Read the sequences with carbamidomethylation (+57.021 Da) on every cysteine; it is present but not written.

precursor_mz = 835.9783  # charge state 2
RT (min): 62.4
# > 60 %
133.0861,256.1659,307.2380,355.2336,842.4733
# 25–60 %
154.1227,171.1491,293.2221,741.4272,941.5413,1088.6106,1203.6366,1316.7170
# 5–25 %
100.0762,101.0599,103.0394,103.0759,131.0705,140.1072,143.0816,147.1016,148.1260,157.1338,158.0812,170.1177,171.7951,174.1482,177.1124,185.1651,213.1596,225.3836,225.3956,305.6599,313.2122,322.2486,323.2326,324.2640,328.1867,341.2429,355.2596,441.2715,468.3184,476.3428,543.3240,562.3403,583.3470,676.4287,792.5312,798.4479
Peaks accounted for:
  543.3240 y5+
  741.4272 y7+ +PT
  842.4733 y8+ +T
  941.5413 y9+ +V
  1088.6106 y10+ +F
  1203.6366 y11+ +D
  1316.7170 y12+ +L
  143.0816 b1+ +(+43.01)-V
  256.1659 b2+ +L
  355.2336 b3+ +V
  468.3184 b4+ +L
  583.3470 b5+ +D
  185.1651 internal LV-CO
  213.1596 internal LV
  328.1867 internal VLD
  441.2715 internal LVLD
Suggested sequence: (+43.01)-VLVLDFVTPTPLGTR - highly likely, 85%
Modifications: carbamylation on the N-terminus
Chemical formula: C77H127N19O22
Share of listed intensity explained: 47%
Cleavages seen: 9 of 14
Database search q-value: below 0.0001
From protein: Thioredoxin reductase 1, cytoplasmic (Txnrd1, Q9JMH6)
Residues: 152-166
Taxon: Mus musculus
Measured neutral mass: 1669.942 Da
Order taken from the database: P9-T10, P11-R15

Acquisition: Taxon: Mus musculus. Conditions of this sample: strain: NIH3T3; material: cell lysate; extract: biotinylated 20(S)-hydroxycholesterol probe pulldown. The peptides result from digestion with trypsin. The experiment used HCD for fragmentation.